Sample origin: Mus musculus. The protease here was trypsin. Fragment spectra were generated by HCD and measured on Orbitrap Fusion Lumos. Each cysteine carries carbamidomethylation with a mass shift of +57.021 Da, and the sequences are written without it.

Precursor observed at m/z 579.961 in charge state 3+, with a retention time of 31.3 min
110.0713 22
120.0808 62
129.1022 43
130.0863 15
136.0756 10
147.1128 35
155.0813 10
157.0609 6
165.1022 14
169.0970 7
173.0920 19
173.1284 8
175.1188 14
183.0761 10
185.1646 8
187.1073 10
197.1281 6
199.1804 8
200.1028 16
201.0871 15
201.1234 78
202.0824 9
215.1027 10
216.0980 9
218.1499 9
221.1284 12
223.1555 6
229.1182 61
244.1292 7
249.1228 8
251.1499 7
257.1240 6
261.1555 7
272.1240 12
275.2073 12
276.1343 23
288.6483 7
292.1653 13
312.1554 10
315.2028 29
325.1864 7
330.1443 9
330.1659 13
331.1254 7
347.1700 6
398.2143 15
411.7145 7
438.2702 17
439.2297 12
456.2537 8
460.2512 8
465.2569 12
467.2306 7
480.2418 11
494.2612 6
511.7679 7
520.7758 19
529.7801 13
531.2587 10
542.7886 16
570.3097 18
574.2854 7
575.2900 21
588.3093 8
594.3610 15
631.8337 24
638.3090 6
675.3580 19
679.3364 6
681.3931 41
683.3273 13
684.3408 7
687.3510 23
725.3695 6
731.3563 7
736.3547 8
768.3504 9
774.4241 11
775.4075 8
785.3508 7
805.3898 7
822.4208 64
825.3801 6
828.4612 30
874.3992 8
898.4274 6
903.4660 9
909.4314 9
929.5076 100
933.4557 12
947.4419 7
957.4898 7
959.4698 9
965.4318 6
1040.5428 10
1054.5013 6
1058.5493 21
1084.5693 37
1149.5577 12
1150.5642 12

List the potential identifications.
  EAFQLAQQPHQNQAK, near certain

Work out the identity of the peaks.
110.0713: imm H; 120.0808: imm F; 129.1022: y1-H2O; 130.0863: y1-NH3; 147.1128: y1; 173.0920: a2; 183.0761: b2-H2O; 201.0871: b2; 201.1234: y2-NH3; 218.1499: y2; 330.1443: b3-H2O; 347.1700: internal-AFQ; 411.7145: y7^2; 460.2512: y4; 467.2306: y8-NH3^2; 531.2587: y9-NH3^2; 574.2854: parent-NH3^3; 575.2900: y10^2; 588.3093: y5; 631.8337: y11^2; 687.3510: y12-NH3^2; 725.3695: y6; 805.3898: y7-NH3; 822.4208: y7; 933.4557: y8-NH3; 1150.5642: b10
Probably mixed in: VETFSGVYKK [z=2] - 229.1182: b2; 275.2073: y2; 330.1659: b3; 438.2702: y3; 594.3610: y5; 681.3931: y6; 828.4612: y7; 929.5076: y8; 1058.5493: y9